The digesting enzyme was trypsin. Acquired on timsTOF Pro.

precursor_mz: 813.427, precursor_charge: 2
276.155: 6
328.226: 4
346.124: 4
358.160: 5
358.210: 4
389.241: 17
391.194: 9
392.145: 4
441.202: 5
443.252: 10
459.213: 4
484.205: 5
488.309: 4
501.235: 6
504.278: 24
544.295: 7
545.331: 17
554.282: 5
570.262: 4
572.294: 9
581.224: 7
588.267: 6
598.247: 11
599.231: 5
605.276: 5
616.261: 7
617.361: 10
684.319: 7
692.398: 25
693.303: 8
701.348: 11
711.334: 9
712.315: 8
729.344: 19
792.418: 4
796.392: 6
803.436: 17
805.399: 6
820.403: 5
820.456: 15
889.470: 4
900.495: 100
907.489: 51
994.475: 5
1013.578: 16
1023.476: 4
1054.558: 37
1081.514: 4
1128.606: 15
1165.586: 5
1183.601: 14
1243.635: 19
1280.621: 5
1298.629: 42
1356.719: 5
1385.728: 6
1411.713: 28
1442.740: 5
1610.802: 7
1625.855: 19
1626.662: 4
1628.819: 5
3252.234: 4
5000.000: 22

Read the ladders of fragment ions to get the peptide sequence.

Precursor m/z 813.427 at 2+ works out to 1624.839 Da neutral mass.

The y series goes from the C-terminus, and its starting value is water plus a proton (19.018):
y2 276.155: +257.137 = a gap that could be E + K, or R + T
y3 389.241: +113.086 = L/I
y4 488.309: +99.068 = V
y5 545.331: +57.022 = G
y6 692.398: +147.067 = F
y7 820.456: +128.058 = Q
y8 907.489: +87.033 = S
y9 1054.558: +147.069 = F
y10 1183.601: +129.043 = E
y11 1298.629: +115.028 = D
y12 1411.713: +113.084 = L/I
What is left from the last y ion to MH+: 214.13 = a gap that could be L/I + T

From the N-terminus, the b series, with one proton (1.007) as its origin:
b ion 328.226: +327.219 = an unread stretch
b ion 443.252: +115.026 = D
b ion 572.294: +129.042 = E
b ion 1081.514: +509.220 = an unread stretch

From these steps alone: <214.13>LDEFSQFGVL<257.137>. L is written for L/I.

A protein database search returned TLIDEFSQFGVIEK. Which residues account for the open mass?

214.13 Da is TL, whose residues add up to 214.132.
257.137 Da is EK, whose residues add up to 257.138.
Its calculated mass is 1624.835 Da, and the precursor gives 1624.839.

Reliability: 0.99
Interpreted peaks:
y2 276.155
b3 328.226
internal-IDE 358.160
y3 389.241
internal-DEF 392.145
b4 443.252
y4 488.309
a5 544.295
y5 545.331
b5-H2O 554.282
b5 572.294
y6 692.398
b6-H2O 701.348
y7-NH3 803.436
y7 820.456
y8 907.489
y9 1054.558
b9 1081.514
y10-H2O 1165.586
y10 1183.601
y11-H2O 1280.621
y11 1298.629
y12 1411.713
precursor 1625.855